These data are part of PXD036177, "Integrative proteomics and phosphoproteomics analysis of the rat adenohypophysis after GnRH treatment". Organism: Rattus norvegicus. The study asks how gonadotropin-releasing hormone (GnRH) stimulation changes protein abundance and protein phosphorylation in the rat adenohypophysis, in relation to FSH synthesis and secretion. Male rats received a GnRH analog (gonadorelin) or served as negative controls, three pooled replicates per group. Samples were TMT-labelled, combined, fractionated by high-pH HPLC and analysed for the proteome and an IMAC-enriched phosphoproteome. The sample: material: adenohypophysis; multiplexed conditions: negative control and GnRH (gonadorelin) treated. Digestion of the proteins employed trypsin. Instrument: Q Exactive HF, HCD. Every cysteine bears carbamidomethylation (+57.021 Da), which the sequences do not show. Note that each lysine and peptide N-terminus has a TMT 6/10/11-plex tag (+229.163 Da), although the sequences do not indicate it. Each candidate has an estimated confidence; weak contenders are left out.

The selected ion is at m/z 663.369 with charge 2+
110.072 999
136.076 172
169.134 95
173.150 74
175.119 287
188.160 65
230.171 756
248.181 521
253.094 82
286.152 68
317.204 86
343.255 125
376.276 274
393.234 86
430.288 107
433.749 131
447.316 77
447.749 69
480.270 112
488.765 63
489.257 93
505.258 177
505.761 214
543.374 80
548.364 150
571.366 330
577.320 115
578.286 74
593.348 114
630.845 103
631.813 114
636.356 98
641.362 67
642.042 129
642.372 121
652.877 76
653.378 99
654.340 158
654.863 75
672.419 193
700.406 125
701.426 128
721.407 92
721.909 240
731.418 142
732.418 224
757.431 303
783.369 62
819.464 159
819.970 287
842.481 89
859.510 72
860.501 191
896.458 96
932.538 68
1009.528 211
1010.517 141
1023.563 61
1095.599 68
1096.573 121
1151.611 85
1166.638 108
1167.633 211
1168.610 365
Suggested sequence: SLLESTYQR (high)
Mods: only the fixed ones | Chemical formula: C55[13C]4H97N14[15N]O19 | Calculated mass: 1324.7190 Da | Measured neutral mass: 1324.723 Da | Residues whose order the peaks leave open: S5-T6
Peak identities:
110.072 999 ?
136.076 172 Imm-Y
169.134 95 ?
173.150 74 ?
175.119 287 y1
188.160 65 ?
230.171 756 cleaved tag
248.181 521 ?
253.094 82 ?
286.152 68 y2-NH3
317.204 86 b1
343.255 125 ?
376.276 274 ?
393.234 86 ?
430.288 107 b2
433.749 131 ?
447.316 77 ?
447.749 69 ?
480.270 112 ?
488.765 63 ?
489.257 93 ?
505.258 177 ?
505.761 214 ?
543.374 80 b3
548.364 150 ?
571.366 330 ?
577.320 115 ?
578.286 74 ?
593.348 114 ?
630.845 103 ?
631.813 114 ?
636.356 98 ?
641.362 67 ?
642.042 129 ?
642.372 121 ?
652.877 76 ?
653.378 99 ?
654.340 158 ?
654.863 75 precursor-NH3(2+)
672.419 193 b4
700.406 125 ?
701.426 128 ?
721.407 92 ?
721.909 240 ?
731.418 142 ?
732.418 224 ?
757.431 303 ?
783.369 62 y6
819.464 159 ?
819.970 287 ?
842.481 89 b6-H2O
859.510 72 ?
860.501 191 b6
896.458 96 y7
932.538 68 ?
1009.528 211 y8
1010.517 141 ?
1023.563 61 b7
1095.599 68 ?
1096.573 121 ?
1151.611 85 b8
1166.638 108 ?
1167.633 211 ?
1168.610 365 ?